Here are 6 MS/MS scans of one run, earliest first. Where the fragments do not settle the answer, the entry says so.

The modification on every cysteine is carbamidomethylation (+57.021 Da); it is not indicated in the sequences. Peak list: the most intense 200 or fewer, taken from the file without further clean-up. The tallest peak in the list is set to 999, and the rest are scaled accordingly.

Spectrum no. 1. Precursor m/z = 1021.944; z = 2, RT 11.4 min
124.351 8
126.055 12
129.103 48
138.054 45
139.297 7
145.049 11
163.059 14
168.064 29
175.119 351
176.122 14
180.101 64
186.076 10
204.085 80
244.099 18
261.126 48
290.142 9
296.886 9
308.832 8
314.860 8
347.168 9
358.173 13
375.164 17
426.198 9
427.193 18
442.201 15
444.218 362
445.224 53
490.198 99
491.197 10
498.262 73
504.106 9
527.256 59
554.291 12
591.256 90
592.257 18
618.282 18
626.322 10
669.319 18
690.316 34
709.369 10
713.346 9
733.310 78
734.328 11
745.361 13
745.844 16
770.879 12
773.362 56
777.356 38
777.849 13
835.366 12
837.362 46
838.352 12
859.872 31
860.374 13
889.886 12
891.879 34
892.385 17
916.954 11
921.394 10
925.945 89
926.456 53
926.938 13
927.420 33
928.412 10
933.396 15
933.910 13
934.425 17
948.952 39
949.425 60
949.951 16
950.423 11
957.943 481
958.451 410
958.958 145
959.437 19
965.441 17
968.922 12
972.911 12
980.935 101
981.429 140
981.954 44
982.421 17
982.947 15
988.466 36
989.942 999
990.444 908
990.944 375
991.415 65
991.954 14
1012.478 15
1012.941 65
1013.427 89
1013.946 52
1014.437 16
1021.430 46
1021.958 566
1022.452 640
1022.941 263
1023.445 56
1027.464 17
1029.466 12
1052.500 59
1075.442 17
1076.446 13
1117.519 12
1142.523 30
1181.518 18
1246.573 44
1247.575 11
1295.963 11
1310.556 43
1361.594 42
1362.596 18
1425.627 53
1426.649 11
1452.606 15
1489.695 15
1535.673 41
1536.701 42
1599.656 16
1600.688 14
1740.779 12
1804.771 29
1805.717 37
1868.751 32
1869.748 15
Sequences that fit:
  IM[+15.9949]NDKDEESKM[+31.9898]VMPGDR 60%
  IM[+15.9949]NDKDEESKMVM[+31.9898]PGDR 30%
Same sequence; the site is what is uncertain.
Peak labels (first sequence): 989.942 (p-CH4SO²⁺), 990.444 (p-CH4SO²⁺ 13C), 990.944 (p-CH4SO²⁺ 13C2), 444.218 (y4), 175.119 (y1), 490.198 (b4), 591.256 (y10²⁺), 1013.427 (p-NH3²⁺), 733.310 (b6), 1012.941 (p-H2O²⁺), 991.415 (b8), 1052.500 (y9), 445.224 (y4 13C), 261.126 (b2), 837.362 (y7), 1310.556 (y11), 1535.673 (y13-H2O), 777.356 (y13²⁺), 891.879 (y15²⁺), 1868.751 (b16), 1142.523 (b10-CH4SO), 1804.771 (b16-CH4SO), 618.282 (b5), 669.319 (b6-CH4SO), 427.193 (y4-NH3), 1181.518 (y10), 375.164 (b3), 892.385 (y15²⁺ 13C), 965.441 (y8), 1599.656 (b13), 1014.437 (b9-CH4SO), 1869.748 (b16 13C), 176.122 (y1 13C), 554.291 (b5-CH4SO), 491.197 (internal-M[+31.9898]VMP), 426.198 (b4-CH4SO), 290.142 (y2), 347.168 (y3)

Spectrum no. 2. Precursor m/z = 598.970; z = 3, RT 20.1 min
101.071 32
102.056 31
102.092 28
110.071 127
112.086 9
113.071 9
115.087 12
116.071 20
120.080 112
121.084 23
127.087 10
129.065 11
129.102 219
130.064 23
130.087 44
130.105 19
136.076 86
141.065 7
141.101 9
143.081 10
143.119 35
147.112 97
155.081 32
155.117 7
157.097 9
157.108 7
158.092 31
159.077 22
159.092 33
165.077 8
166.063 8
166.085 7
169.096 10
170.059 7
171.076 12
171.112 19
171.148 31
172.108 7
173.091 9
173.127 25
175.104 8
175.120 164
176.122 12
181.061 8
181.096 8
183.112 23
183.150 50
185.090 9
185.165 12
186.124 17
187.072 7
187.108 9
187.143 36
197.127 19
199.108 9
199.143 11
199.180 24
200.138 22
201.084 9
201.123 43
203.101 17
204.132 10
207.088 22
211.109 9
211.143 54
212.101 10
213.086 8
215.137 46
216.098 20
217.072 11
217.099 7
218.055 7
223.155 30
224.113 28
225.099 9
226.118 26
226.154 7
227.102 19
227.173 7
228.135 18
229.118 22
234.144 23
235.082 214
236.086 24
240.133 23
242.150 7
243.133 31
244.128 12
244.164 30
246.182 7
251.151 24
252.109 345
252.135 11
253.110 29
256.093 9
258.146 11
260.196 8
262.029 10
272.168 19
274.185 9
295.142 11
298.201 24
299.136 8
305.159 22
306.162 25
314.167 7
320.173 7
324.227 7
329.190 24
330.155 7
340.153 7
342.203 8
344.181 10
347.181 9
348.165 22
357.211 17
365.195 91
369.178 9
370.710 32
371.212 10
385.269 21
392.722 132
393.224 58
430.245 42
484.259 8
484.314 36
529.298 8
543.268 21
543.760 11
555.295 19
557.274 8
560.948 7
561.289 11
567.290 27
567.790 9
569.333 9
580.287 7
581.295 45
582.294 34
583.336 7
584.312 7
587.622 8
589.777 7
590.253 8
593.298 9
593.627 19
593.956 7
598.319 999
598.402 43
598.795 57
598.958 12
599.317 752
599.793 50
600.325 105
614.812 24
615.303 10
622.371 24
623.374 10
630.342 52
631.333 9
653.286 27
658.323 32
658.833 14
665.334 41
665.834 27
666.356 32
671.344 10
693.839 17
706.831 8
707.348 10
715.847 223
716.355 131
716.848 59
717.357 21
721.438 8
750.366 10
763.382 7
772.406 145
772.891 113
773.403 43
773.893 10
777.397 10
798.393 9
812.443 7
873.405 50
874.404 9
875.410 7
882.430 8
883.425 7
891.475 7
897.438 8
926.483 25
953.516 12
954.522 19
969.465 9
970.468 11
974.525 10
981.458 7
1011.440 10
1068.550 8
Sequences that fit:
  NHITTE[+14.0157]WDTPRPSAR 75%
  NHITTEWD[+14.0157]TPRPSAR 10%
Same sequence; the site is what is uncertain.
Peak labels (first sequence): 252.109 (b2), 715.847 (y12²⁺), 235.082 (b2-NH3), 175.120 (y1), 772.406 (y13²⁺), 392.722 (y7²⁺), 716.355 (y12²⁺ 13C), 110.071 (imm. H), 365.195 (b3), 393.224 (y7²⁺ 13C), 430.245 (y4), 665.334 (y11²⁺), 159.092 (imm. W), 666.356 (y6-NH3), 158.092 (y1-NH3), 223.155 (internal-HI-CO), 253.110 (b2 13C), 224.113 (a2), 567.290 (b5), 665.834 (y11²⁺ 13C), 251.151 (internal-HI), 236.086 (b2-NH3 13C), 614.812 (y10²⁺), 159.077 (internal-SA), 348.165 (b3-NH3), 543.268 (y9²⁺), 593.627 (p-NH3³⁺ 13C), 171.112 (internal-TP-CO), 176.122 (y1 13C), 1011.440 (b8), 707.348 (y12-NH3²⁺), 593.298 (p-NH3³⁺), 347.181 (b3-H2O), 199.108 (internal-TP), 112.086 (imm. R-NH3), 882.430 (y8-NH3), 342.203 (y6²⁺), 157.108 (y1-H2O), 593.956 (p-NH3³⁺ 13C2), 141.065 (internal-SA-H2O), 883.425 (y8-NH3 13C), 763.382 (y13-H2O²⁺)

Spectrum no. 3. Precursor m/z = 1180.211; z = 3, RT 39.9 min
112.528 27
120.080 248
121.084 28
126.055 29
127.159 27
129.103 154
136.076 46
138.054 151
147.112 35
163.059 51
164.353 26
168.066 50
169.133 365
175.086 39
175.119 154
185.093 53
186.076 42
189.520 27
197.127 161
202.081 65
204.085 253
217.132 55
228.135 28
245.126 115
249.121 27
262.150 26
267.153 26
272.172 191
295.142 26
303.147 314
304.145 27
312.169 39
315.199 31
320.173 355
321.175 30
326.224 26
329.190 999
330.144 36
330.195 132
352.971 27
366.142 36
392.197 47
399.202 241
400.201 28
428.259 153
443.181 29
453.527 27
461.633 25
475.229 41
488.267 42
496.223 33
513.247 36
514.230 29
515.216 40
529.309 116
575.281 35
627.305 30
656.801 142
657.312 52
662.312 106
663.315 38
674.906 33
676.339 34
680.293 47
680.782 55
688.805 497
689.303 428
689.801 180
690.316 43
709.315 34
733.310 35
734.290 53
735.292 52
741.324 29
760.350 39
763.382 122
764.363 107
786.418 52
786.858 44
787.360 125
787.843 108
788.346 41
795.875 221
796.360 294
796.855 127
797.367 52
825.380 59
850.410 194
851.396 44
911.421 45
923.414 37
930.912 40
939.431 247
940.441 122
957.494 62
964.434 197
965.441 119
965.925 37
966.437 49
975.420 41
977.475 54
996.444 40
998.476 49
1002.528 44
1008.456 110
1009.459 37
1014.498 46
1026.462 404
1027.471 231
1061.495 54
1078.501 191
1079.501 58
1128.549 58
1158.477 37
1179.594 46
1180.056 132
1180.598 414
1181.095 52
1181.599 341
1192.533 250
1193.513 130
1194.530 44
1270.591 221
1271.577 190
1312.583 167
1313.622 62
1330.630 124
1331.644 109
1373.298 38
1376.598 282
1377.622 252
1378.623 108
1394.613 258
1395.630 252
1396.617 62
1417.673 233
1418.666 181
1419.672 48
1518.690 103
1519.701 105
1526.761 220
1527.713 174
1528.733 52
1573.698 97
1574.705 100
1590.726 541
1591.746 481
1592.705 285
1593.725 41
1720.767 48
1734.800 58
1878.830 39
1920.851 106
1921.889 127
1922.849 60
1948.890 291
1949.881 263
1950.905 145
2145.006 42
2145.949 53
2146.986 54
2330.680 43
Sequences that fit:
  YRPASSYNSPFFTTNSGAPVWNNNSSM[+31.9898]TVGPR 20%
  YRPASSYNSPFFTTNSGAPVW[+31.9898]NNNSSMTVGPR 20%
  anything else 60%
Same sequence; the site is what is uncertain.
Peak labels (first sequence): 329.190 (y3), 1590.726 (y14), 688.805 (y12-H2O²⁺), 689.303 (y12-H2O²⁺ 13C), 1026.462 (b9), 169.133 (internal-PV-CO), 320.173 (b2), 303.147 (b2-NH3), 1948.890 (b18), 1376.598 (y12-H2O), 1949.881 (b18 13C), 1394.613 (y12), 120.080 (imm. F), 939.431 (b8), 1417.673 (b12), 1027.471 (b9 13C), 795.875 (y14²⁺), 1270.591 (b11), 272.172 (y2), 1271.577 (b23-NH3²⁺), 1418.666 (b12 13C), 689.801 (y12-H2O²⁺ 13C2), 197.127 (internal-PV), 175.119 (y1), 428.259 (y4), 330.195 (y3 13C), 787.360 (y14-NH3²⁺), 940.441 (b8 13C), 529.309 (y5), 1008.456 (b9-H2O), 1519.701 (b13 13C), 1518.690 (b13), 1574.705 (y14-NH3 13C), 1573.698 (y14-NH3), 202.081 (internal-NS), 825.380 (b7), 1061.495 (y20²⁺), 185.093 (internal-SP), 998.476 (a9), 1419.672 (b12 13C2), 392.197 (internal-PFF), 136.076 (imm. Y), 786.858 (y14-H2O²⁺), 851.396 (y16-NH3²⁺), 488.267 (b4), 2145.006 (b20), 930.912 (b17-NH3²⁺), 312.169 (y3-NH3), 965.925 (b18-H2O²⁺), 1009.459 (b9-H2O 13C), 330.144 (internal-NSGA), 321.175 (b2 13C), 121.084 (imm. F 13C), 400.201 (internal-VWN), 295.142 (internal-FF)

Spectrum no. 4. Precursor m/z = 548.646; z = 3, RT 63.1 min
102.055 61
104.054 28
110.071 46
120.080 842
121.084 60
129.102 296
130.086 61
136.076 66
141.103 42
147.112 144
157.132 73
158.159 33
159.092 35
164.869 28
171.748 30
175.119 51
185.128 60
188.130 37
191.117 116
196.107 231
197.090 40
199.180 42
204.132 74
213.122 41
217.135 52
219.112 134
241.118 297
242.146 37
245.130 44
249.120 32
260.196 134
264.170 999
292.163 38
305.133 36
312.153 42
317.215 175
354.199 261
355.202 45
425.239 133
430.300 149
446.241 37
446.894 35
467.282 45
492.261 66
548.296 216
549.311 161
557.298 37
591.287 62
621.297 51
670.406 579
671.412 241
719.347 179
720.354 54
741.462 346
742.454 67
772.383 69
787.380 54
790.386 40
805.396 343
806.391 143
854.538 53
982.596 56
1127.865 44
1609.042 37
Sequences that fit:
  FAMLGAAGAIAPE[+14.0157]ILGK 90%
Peak labels: 120.080 (imm. F), 670.406 (y6), 741.462 (y7), 241.118 (internal-PE[+14.0157]), 129.102 (y1-H2O), 354.199 (internal-PE[+14.0157]I), 671.412 (y6 13C), 719.347 (b8), 317.215 (y3), 430.300 (y4), 147.112 (y1), 219.112 (b2), 425.239 (internal-IAPE[+14.0157]), 191.117 (a2), 204.132 (y2), 157.132 (internal-AI-CO), 772.383 (b9-H2O), 591.287 (b6), 130.086 (y1-NH3), 121.084 (imm. F 13C), 185.128 (internal-AI), 982.596 (y10), 720.354 (b8 13C), 854.538 (y8), 217.135 (internal-ML-CO), 355.202 (internal-PE[+14.0157]I 13C), 467.282 (internal-PE[+14.0157]IL), 245.130 (internal-ML), 312.153 (internal-APE[+14.0157]), 213.122 (internal-PE[+14.0157]-CO), 790.386 (b9), 242.146 (internal-LGA), 104.054 (imm. M)

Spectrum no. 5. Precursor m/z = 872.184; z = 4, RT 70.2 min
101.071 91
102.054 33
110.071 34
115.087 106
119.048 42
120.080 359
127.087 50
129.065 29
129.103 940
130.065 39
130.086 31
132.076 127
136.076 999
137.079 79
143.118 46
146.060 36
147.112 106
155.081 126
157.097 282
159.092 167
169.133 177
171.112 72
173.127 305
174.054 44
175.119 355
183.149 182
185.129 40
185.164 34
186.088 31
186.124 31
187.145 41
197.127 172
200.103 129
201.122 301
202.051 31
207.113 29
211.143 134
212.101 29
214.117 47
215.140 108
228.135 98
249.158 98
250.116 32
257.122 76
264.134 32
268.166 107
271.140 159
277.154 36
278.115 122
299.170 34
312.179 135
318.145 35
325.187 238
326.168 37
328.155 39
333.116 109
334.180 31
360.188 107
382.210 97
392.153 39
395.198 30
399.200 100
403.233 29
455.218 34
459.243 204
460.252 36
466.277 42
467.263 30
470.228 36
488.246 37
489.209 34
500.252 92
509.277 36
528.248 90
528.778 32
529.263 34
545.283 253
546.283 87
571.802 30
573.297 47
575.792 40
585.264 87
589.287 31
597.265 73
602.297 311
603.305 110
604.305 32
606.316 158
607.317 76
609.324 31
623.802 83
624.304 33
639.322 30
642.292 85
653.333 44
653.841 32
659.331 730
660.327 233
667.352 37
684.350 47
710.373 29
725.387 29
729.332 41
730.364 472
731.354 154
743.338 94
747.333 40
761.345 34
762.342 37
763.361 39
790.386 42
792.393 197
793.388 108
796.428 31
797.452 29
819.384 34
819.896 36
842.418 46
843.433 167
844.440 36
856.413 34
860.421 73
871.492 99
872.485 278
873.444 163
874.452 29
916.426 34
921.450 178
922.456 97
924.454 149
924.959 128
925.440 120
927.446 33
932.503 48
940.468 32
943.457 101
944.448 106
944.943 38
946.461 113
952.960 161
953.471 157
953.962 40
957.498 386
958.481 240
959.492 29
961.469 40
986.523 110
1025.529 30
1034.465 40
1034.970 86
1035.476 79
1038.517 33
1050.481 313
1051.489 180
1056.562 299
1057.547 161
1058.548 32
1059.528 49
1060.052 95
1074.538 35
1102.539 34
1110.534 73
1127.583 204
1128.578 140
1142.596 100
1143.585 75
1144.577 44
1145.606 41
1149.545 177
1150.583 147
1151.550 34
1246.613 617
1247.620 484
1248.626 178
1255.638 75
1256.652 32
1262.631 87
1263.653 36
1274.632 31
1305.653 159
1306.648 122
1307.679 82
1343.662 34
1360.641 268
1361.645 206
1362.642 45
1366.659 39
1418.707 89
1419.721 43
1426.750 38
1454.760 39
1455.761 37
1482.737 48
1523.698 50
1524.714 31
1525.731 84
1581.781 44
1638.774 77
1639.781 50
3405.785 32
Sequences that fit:
  GVNW[+31.9898]TSIRPVYIYGPLNYNPVEEWFFHR 80%
  anything else 20%
Peak labels: 136.076 (imm. Y), 129.103 (a2), 1246.613 (y9), 1247.620 (y9 13C), 120.080 (imm. F), 175.119 (y1), 1050.481 (y7), 602.297 (internal-PLNYN), 173.127 (internal-SI-CO), 201.122 (internal-SI), 157.097 (b2), 1360.641 (y10), 325.187 (internal-PLN), 1361.645 (y10 13C), 459.243 (y3), 792.393 (y5), 183.149 (internal-PL-CO), 1051.489 (y7 13C), 1248.626 (y9 13C2), 921.450 (y6), 1149.545 (y8), 169.133 (internal-PV-CO), 197.127 (internal-PV), 159.092 (imm. W), 952.960 (y15²⁺), 271.140 (b3), 1305.653 (b11), 606.316 (y4), 924.454 (y14²⁺), 312.179 (y2), 211.143 (internal-PL), 924.959 (y14²⁺ 13C), 155.081 (internal-GP), 1306.648 (b11 13C), 278.115 (internal-NY), 946.461 (b8), 603.305 (internal-PLNYN 13C), 333.116 (internal-NW[+31.9898]), 268.166 (internal-GPL), 944.448 (y15-NH3²⁺), 1142.596 (b10), 228.135 (internal-LN), 249.158 (internal-YI-CO), 382.210 (internal-GPLN), 922.456 (y6 13C), 623.802 (y9²⁺), 137.079 (imm. Y 13C), 607.317 (y4 13C), 1110.534 (y26³⁺), 1523.698 (y11), 127.087 (internal-GP-CO), 214.117 (internal-VN), 1362.642 (y10 13C2), 653.333 (b11²⁺), 1581.781 (b13), 790.386 (b7), 944.943 (y15-NH3²⁺ 13C), 762.342 (y11²⁺), 326.168 (internal-PVE), 277.154 (internal-YI), 318.145 (internal-YGP), 110.071 (imm. H), 489.209 (b4), 819.384 (y12²⁺), 102.054 (imm. E), 624.304 (y9²⁺ 13C), 653.841 (b11²⁺ 13C), 604.305 (internal-PLNYN 13C2), 1274.632 (b22-NH3²⁺), 589.287 (y4-NH3), 1524.714 (y11 13C), 186.124 (internal-VN-CO), 1025.529 (b9-H2O), 571.802 (b10²⁺), 212.101 (internal-NP)

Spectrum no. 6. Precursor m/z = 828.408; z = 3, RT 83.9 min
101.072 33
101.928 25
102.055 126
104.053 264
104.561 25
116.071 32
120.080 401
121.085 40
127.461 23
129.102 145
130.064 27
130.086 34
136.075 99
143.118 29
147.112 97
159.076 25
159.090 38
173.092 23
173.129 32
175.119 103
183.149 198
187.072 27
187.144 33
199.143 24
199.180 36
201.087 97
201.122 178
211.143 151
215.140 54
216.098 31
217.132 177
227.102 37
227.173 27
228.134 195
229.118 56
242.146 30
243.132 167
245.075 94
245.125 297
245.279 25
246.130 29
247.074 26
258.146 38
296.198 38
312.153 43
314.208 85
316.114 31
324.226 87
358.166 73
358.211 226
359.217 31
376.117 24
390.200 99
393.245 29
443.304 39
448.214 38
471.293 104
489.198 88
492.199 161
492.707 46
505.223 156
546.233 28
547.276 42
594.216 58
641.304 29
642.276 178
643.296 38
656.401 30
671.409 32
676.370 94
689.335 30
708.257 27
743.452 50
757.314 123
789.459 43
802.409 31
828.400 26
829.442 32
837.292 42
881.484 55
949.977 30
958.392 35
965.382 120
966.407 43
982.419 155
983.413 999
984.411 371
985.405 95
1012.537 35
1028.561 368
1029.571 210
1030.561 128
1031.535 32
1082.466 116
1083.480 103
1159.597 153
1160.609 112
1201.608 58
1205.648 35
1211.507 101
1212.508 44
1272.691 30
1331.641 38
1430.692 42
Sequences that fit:
  FPIISILEDMLEVPEDHN[+0.9840]NEK 90%
  FPIISILEDMLEVPEDHNN[+0.9840]EK 10%
Same sequence; the site is what is uncertain.
Peak labels (first sequence): 983.413 (y8), 120.080 (imm. F), 984.411 (y8 13C), 1028.561 (b9), 245.125 (b2), 104.053 (imm. M), 358.211 (b3), 1029.571 (b9 13C), 183.149 (internal-PI-CO), 642.276 (y5), 201.122 (internal-IS), 217.132 (a2), 243.132 (internal-LE), 492.199 (y8²⁺), 505.223 (y4), 1159.597 (b10), 211.143 (internal-PI), 129.102 (y1-H2O), 102.055 (imm. E), 757.314 (y6), 965.382 (y8-H2O), 1082.466 (y9), 1160.609 (b10 13C), 471.293 (b4), 1211.507 (y10), 390.200 (y3), 147.112 (y1), 985.405 (y8 13C2), 245.075 (internal-ED), 489.198 (internal-LEDM), 324.226 (internal-PII), 594.216 (internal-PEDHN[+0.9840]), 229.118 (internal-EV), 215.140 (internal-LE-CO), 1212.508 (y10 13C), 121.085 (imm. F 13C), 258.146 (y2-H2O), 227.102 (internal-PE), 199.180 (internal-II-CO), 130.086 (y1-NH3), 173.129 (internal-IS-CO), 671.409 (b6), 359.217 (b3 13C), 1272.691 (b11), 246.130 (b2 13C), 227.173 (internal-II), 708.257 (internal-PEDHN[+0.9840]N), 247.074 (internal-DM), 828.400 (p³⁺), 376.117 (internal-EDM)

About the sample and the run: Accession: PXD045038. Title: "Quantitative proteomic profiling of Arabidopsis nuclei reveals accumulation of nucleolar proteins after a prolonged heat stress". organism=Arabidopsis thaliana. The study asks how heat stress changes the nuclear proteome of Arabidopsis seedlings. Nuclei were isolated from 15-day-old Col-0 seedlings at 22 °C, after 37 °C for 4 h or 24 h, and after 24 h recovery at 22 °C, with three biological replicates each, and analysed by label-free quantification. Sample details: strain: Col-0; material: seedling nuclei; time: 15-day-old seedlings; medium: MS medium with 1% sucrose; extract: nuclear protein extract. enzyme=trypsin. Tandem mass spectra were obtained on Q Exactive Plus.